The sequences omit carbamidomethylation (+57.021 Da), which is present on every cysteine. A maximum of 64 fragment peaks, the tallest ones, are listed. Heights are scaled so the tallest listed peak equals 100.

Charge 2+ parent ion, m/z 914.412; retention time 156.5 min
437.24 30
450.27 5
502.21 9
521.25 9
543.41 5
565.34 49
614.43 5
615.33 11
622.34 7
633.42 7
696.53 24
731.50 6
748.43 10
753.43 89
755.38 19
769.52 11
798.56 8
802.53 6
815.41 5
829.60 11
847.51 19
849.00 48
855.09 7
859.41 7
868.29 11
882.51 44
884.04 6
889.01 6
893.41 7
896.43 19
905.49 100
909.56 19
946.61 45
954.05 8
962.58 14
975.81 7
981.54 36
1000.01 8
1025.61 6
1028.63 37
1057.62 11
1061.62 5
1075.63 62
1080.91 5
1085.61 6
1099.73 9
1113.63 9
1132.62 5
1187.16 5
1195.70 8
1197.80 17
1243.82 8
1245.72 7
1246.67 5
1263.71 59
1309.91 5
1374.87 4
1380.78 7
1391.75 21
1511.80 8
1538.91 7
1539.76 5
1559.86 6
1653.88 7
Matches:
* GMETTLDVVEGMQFDR (prob. 99%)
Mods: none | Calculated monoisotopic mass: 1826.8179 Da | Backbone bonds with an ion: 10 of 15 | Observed mass: 1826.809 Da | Stretches of unproven order: G1-L6
Ion assignments:
437.24 30 y3
450.27 5 ?
502.21 9 b5-18
521.25 9 ?
543.41 5 ?
565.34 49 y4
614.43 5 ?
615.33 11 b6-18
622.34 7 ?
633.42 7 b6
696.53 24 y5 or y12-18^2+
731.50 6 ?
748.43 10 b7
753.43 89 y6
755.38 19 ?
769.52 11 ?
798.56 8 ?
802.53 6 ?
815.41 5 ?
829.60 11 b8-18
847.51 19 b8
849.00 48 ?
855.09 7 ?
859.41 7 ?
868.29 11 ?
882.51 44 y7
884.04 6 ?
889.01 6 ?
893.41 7 ?
896.43 19 ?
905.49 100 precursor-18^2+
909.56 19 ?
946.61 45 b9
954.05 8 ?
962.58 14 ?
975.81 7 ?
981.54 36 y8
1000.01 8 ?
1025.61 6 ?
1028.63 37 ?
1057.62 11 b10-18
1061.62 5 ?
1075.63 62 b10
1080.91 5 ?
1085.61 6 ?
1099.73 9 ?
1113.63 9 ?
1132.62 5 b11
1187.16 5 ?
1195.70 8 y10
1197.80 17 ?
1243.82 8 ?
1245.72 7 b12-18
1246.67 5 ?
1263.71 59 b12
1309.91 5 ?
1374.87 4 ?
1380.78 7 ?
1391.75 21 b13
1511.80 8 ?
1538.91 7 b14
1539.76 5 b14 isotope
1559.86 6 ?
1653.88 7 b15

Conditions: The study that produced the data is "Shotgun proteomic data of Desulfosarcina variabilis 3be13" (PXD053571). The sample material stems from Desulfosarcina variabilis str. Montpellier. Sample details: strain: 3be13; material: cell pellet. The protein sample was treated with trypsin for digestion. Source instrument: Bruker Daltonics amaZon series. Fragment m/z values are accurate only to about 0.5.